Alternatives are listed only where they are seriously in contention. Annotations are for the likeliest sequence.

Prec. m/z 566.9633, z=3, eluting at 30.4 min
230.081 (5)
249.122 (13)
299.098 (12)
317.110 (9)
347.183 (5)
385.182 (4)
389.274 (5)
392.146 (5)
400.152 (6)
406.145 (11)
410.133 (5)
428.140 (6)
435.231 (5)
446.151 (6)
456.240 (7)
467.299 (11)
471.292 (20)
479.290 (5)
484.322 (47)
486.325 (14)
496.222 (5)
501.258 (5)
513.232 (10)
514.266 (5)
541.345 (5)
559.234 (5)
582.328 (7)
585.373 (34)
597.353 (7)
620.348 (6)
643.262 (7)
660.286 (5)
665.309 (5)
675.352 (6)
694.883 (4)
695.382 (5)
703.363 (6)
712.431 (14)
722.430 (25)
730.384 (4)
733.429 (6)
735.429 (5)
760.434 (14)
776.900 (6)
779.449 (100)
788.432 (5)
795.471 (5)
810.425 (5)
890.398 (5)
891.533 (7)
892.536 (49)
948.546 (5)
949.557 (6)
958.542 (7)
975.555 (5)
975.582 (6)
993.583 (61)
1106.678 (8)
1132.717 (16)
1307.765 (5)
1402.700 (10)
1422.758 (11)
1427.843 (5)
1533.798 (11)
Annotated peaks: a2+ at 249.122, int. DNS-H2O at 299.098, int. DNS at 317.110, b3+ at 392.146, int. EDNS at 446.151, y4-NH3+ at 467.299, y4+ at 484.322, y5+ at 585.373, y11++ at 597.353, y13-NH3++ at 703.363, y6+ at 722.430, y7+ at 779.449, y8+ at 892.536, y9-H2O+ at 975.582, y9+ at 993.583, y10+ at 1106.678, y12+ at 1307.765, y13+ at 1422.758, y14-H2O+ at 1533.798
Putative IDs:
1. FEDNSLTIGHTPLVR (0.99)
Mods: none
Elemental formula: C75H119N21O24
Error: -3.3 ppm
Backbone bonds with an ion: 10 of 14
From protein: Cysteine synthase A (cysK, P0ABK6)
Species: Escherichia coli
Peptide ends: one end was not made by the enzyme
Residues whose order the peaks leave open: F1-E2, P12-R15

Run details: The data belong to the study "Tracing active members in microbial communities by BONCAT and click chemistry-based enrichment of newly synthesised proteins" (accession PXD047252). The study's record names Saccharomyces cerevisiae and Escherichia coli str. K-12 substr. W3110. Sample details: extract: newly synthesised protein eluate (amino acid-blocked streptavidin beads). Protein digestion was performed with trypsin. Tandem mass spectra were obtained on Bruker Daltonics timsTOF series.